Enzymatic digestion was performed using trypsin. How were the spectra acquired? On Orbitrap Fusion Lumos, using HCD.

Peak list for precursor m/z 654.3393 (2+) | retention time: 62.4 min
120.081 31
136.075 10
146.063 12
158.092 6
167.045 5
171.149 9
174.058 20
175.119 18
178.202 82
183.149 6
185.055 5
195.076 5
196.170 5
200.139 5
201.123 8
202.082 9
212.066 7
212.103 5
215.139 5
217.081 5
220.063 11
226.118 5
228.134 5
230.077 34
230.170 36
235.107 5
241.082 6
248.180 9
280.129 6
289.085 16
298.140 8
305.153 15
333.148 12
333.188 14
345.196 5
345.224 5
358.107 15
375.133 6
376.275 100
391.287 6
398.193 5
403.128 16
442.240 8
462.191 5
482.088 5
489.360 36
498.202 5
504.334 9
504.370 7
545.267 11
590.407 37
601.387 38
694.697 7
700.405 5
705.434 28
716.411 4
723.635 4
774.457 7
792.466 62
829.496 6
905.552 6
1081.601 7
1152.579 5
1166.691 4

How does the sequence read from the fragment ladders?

Taking the precursor at m/z 654.3393 with its charge of 2+, we get a neutral mass of 1306.664 Da.

y ladder, read from the C-terminal end, beginning with water plus a proton (19.018):
y1 376.275: +357.257 = K(+229.16)
y2 489.360: +113.085 = L/I
y3 590.407: +101.047 = T
y4 705.434: +115.027 = D
y5 792.466: +87.032 = S
y6 905.552: +113.086 = L/I
Remaining mass between the last y ion and MH+: 402.12 = a stretch that the mass alone does not identify

The b ladder begins at 1.007 (a proton) and is read from the N-terminus:
b1 174.058: +173.051 = M with the terminal +42.01
b2 289.085: +115.027 = D
b3 403.128: +114.043 = N

The peptide (+42.01)-MDNLSDTLK(+229.16) is the match, with a theoretical mass of 1306.664 Da. Note that the steps do not separate L from I.

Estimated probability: 99%
Interpreted peaks:
mz,ion
376.275,y1+
489.360,y2+
590.407,y3+
705.434,y4+
792.466,y5+
905.552,y6+
174.058,b1+
289.085,b2+
403.128,b3+
774.457,y5-H2O+
498.202,b4-H2O+
146.063,a1+
375.133,a3+
230.170,cleaved tag